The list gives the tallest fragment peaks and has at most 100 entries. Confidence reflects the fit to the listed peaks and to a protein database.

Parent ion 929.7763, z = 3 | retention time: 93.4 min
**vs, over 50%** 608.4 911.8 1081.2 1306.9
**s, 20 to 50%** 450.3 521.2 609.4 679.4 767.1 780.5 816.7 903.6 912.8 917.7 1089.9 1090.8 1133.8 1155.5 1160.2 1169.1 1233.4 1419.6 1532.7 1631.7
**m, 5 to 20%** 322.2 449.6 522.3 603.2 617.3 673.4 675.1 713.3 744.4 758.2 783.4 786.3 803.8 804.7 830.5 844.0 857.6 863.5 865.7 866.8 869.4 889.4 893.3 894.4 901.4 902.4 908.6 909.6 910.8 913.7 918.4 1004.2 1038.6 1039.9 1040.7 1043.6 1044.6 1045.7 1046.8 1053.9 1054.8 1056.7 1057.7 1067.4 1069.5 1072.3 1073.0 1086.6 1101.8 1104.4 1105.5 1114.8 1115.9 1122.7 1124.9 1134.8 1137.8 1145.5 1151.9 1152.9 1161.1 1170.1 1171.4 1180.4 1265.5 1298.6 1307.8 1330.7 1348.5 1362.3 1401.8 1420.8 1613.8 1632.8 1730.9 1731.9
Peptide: QEVADFLDSVDEALVVEM[+15.9949]TASAQFR as its M+1 isotope (prob. 0.90)
Modified residues: oxidation on M18
Elemental formula: C120H188N30O44S
Intensity explained: 54%
Bond coverage: 17 of 24
Protein match: 2-oxoglutarate synthase subunit KorA (JK351_01000, A0A8T5C727)
Position in protein: 550-574
Protein's organism: Haloferax volcanii
Precursor neutral mass: 2786.307 Da (M+1 peak)
Fragment assignments: 322.2 [y2], 450.3 [y3], 521.2 [y4], 608.4 [y5], 679.4 [y6], 780.5 [y7], 1155.5 [y10], 1122.7 [y20++], 1180.4 [y21++], 1265.5 [y23++], 918.4 [b8], 1104.4 [b10], 1348.5 [b12], 675.1 [b12++], 1419.6 [b13], 1532.7 [b14], 767.1 [b14++], 1631.7 [b15], 816.7 [b15++], 1730.9 [b16], 1004.2 [b18++], 1054.8 [b19++], 1089.9 [b20++], 1133.8 [b21++], 1169.1 [b22++], 1233.4 [b23++], 1306.9 [b24++], 1038.6 [y9-H2O], 673.4 [b6-NH3], 901.4 [b8-NH3], 1086.6 [b10-H2O], 1330.7 [b12-H2O], 1401.8 [b13-H2O], 1613.8 [b15-H2O], 1045.7 [b19-H2O++], 1081.2 [b20-H2O++], 1160.2 [b22-H2O++], 609.4 [y5 13C], 1420.8 [b13 13C], 1632.8 [b15 13C], 1731.9 [b16 13C]

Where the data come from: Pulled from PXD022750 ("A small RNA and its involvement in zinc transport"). This sample is of Haloferax volcanii origin. Experimental condition: strain: H66; genotype: wild type; material: cells; extract: cytosolic fraction; medium: Hv-Ca medium with uracil; time: exponential phase (OD650 0.6-0.74). The peptides come from proteins digested with trypsin. Instrument used: LTQ Orbitrap Velos. Fragmentation used: CID. Expect fragment mass errors of up to 0.5 m/z.